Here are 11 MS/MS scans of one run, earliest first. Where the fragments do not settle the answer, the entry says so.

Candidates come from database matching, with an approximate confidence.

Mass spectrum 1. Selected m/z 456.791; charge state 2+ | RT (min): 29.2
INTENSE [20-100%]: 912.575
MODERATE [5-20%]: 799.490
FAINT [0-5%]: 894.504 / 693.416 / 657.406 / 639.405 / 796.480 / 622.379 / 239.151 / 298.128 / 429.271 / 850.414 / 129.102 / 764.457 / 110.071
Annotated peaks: 657.406 = y6, 639.405 = b5, 796.480 = y7-NH3, 239.151 = b2-NH3, 622.379 = b5-NH3, 693.416 = b6-NH3, 764.457 = b7-NH3, 912.575 = parent
Match: VRVQRAAL
Match confidence: probable
Competing matches: none

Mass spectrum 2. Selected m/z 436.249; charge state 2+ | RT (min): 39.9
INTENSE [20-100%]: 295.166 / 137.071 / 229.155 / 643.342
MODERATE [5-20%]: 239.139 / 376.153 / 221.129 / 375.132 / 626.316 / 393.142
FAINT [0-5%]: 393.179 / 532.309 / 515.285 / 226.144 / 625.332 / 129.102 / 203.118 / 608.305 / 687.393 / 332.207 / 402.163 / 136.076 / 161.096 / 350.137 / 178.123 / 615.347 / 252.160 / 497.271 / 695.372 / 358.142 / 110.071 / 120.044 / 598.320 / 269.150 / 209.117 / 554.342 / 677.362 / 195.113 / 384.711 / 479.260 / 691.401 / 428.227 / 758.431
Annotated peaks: 229.155 = y2, 515.285 = b5, 643.342 = b6, 497.271 = b5-H2O, 625.332 = b6-H2O, 626.316 = b6-NH3, 615.347 = a6
Match: KLGTDQPL
Match confidence: possible
Competing matches: none

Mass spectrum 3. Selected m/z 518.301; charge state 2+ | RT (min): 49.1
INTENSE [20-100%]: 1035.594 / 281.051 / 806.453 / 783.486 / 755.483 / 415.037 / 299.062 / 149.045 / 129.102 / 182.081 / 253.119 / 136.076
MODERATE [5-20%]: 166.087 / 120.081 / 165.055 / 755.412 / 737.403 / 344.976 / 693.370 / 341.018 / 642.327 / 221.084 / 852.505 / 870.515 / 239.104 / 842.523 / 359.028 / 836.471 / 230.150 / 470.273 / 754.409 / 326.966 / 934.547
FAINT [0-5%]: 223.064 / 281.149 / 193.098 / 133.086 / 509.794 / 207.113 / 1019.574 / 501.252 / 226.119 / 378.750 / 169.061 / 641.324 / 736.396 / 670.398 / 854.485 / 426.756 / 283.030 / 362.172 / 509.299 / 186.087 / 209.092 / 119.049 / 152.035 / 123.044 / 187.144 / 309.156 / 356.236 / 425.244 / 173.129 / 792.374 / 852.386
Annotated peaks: 166.087 = y1, 253.119 = y2, 693.370 = y6, 806.453 = y7, 934.547 = y8, 230.150 = b2, 670.398 = b6, 783.486 = b7, 870.515 = b8, 852.505 = b8-H2O, 426.756 = b8-H2O++, 842.523 = a8, 509.299 = parent-H2O++, 509.794 = parent-NH3++, 1035.594 = parent, 120.081 = imm. F
Match: TKIRNGISF
Match confidence: probable
Competing matches: none

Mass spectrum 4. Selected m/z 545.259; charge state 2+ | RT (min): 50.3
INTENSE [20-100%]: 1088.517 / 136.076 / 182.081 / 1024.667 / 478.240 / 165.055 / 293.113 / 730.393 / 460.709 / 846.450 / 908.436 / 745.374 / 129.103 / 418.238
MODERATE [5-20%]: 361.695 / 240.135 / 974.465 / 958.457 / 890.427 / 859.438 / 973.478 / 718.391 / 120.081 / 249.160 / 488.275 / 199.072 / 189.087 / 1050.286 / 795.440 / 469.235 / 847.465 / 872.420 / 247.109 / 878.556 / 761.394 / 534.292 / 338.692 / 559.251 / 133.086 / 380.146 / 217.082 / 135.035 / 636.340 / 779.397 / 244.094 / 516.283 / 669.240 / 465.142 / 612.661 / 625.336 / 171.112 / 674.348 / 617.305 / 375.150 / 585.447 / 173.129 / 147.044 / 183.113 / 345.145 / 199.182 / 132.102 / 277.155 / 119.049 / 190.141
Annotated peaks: none made
Match: no peptide assigned

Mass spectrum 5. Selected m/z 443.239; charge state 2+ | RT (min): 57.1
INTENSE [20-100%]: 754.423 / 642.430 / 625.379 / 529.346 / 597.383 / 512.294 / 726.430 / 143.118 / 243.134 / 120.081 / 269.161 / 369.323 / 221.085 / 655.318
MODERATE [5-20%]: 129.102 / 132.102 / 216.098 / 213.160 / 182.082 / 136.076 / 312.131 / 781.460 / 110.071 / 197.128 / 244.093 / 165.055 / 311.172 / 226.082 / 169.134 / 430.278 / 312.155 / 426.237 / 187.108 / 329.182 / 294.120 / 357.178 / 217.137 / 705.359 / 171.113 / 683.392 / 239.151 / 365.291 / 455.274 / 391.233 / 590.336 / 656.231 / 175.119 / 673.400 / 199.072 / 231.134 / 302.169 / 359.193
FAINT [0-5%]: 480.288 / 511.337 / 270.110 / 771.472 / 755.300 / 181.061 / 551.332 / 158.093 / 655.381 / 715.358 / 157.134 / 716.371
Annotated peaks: none made
Match: no reliable match

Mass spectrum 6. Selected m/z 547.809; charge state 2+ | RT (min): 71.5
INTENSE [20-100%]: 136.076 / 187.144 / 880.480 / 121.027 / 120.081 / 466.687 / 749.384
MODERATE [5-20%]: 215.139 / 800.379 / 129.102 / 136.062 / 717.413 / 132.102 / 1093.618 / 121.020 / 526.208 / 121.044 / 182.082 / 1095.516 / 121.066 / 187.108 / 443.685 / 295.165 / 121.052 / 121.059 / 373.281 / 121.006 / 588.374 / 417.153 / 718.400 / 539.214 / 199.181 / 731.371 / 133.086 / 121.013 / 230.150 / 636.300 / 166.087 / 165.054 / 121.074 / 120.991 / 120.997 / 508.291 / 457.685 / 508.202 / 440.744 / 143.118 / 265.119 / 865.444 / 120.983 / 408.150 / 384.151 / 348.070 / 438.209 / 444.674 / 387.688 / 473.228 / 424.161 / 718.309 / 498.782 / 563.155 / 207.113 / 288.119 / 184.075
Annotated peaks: 132.102 = y1, 373.281 = y3, 588.374 = y5, 717.413 = y6, 880.480 = y7, 440.744 = y7++, 215.139 = b2, 187.144 = a2, 508.202 = int YENT, 136.076 = imm. Y
Match: TLYENTKLL
Match confidence: probable
Competing matches: none

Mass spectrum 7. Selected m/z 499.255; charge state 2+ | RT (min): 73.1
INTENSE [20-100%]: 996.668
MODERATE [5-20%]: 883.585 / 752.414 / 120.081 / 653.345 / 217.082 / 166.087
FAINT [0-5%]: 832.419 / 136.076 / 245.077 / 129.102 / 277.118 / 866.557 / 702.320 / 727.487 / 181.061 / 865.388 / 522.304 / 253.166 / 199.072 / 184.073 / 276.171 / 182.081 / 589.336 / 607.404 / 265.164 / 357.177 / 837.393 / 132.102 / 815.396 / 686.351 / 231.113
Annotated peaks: 166.087 = y1, 276.171 = b2, 589.336 = b5, 832.419 = b7, 277.118 = y2-H2O, 686.351 = b6-NH3, 815.396 = b7-NH3, 120.081 = imm. F
Match: FKELANEF
Match confidence: possible
Competing matches: FKAELNEF [unlikely]

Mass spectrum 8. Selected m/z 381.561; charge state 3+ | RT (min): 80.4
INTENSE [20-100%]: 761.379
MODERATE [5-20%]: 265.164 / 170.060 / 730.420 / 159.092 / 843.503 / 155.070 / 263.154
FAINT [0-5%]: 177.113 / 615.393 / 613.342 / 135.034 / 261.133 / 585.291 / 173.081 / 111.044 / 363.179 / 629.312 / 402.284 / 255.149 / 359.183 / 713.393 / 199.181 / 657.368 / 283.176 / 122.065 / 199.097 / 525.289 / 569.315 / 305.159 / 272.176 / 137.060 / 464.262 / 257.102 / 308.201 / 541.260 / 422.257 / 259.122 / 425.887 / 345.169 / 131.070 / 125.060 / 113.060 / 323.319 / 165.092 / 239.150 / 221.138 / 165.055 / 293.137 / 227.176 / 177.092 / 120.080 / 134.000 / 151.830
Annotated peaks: 402.284 = y3, 615.393 = y5, 308.201 = y5++, 730.420 = y6, 843.503 = y7, 422.257 = y7++, 713.393 = y6-NH3, 272.176 = a2, 159.092 = imm. W
Match: WLLDNVRKV
Match confidence: probable
Competing matches: none

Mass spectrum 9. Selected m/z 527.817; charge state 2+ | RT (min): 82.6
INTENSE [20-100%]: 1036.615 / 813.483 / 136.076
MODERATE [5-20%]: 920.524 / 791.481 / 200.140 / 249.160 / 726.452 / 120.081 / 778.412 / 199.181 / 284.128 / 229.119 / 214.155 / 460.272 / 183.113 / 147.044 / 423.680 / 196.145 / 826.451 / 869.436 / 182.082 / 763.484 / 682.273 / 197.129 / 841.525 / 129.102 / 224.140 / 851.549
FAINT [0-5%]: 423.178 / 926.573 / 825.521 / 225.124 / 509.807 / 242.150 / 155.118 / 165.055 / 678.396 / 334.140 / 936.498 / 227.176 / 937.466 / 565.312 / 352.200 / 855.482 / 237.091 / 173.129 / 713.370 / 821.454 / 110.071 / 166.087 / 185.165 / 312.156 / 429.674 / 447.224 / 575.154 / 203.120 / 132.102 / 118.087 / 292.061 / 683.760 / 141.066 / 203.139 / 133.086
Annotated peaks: 118.087 = y1, 726.452 = y6, 813.483 = y7, 926.573 = y8, 242.150 = b2, 197.129 = y2-H2O, 224.140 = b2-H2O, 225.124 = b2-NH3, 312.156 = b3-NH3, 920.524 = b8-NH3, 460.272 = b8-H2O++, 214.155 = a2
Match: QLSRELLPV
Match confidence: possible
Competing matches: none

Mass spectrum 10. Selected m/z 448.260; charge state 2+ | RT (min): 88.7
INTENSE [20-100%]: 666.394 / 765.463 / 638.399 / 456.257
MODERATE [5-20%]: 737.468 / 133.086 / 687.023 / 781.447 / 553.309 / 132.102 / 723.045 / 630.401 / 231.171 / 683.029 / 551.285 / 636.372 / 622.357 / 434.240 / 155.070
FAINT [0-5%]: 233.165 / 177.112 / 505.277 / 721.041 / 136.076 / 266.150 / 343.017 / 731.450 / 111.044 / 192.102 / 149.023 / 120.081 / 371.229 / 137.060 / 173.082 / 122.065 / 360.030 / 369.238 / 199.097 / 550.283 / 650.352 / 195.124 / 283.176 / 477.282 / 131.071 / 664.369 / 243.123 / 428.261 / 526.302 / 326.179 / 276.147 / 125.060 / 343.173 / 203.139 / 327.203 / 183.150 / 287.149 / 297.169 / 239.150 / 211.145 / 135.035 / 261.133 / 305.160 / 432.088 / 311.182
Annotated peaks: none made
Match: no confident match

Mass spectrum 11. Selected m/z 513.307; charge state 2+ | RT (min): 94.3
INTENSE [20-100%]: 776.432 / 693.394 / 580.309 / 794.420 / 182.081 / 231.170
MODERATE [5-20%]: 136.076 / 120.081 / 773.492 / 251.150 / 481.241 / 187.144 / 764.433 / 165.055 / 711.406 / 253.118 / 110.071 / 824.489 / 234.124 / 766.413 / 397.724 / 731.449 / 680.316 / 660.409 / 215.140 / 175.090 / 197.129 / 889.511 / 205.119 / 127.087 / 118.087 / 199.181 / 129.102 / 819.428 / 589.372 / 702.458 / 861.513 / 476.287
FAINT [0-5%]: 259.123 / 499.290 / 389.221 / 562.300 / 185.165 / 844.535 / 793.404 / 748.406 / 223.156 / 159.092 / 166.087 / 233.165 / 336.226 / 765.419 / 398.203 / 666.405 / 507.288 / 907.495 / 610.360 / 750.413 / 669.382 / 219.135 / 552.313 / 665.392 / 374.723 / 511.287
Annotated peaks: 182.081 = y1, 253.118 = y2, 476.287 = b4, 589.372 = b5, 702.458 = b6, 773.492 = b7, 844.535 = b8, 120.081 = imm. F, 136.076 = imm. Y
Match: SKFILIAAY
Match confidence: probable
Competing matches: none

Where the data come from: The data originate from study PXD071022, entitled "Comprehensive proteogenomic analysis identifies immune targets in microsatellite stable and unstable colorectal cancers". Material from Homo sapiens was analysed. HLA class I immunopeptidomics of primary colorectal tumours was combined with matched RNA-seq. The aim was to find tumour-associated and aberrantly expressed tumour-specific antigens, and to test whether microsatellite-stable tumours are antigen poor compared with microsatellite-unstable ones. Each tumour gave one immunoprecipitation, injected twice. Recorded for this sample: material: primary tumor tissue (colon); clinical group: colorectal adenocarcinoma; extract: HLA class I peptides (W6/32 immunoprecipitation). The peptides were not produced by a protease digestion step. Data were collected on Orbitrap Ascend.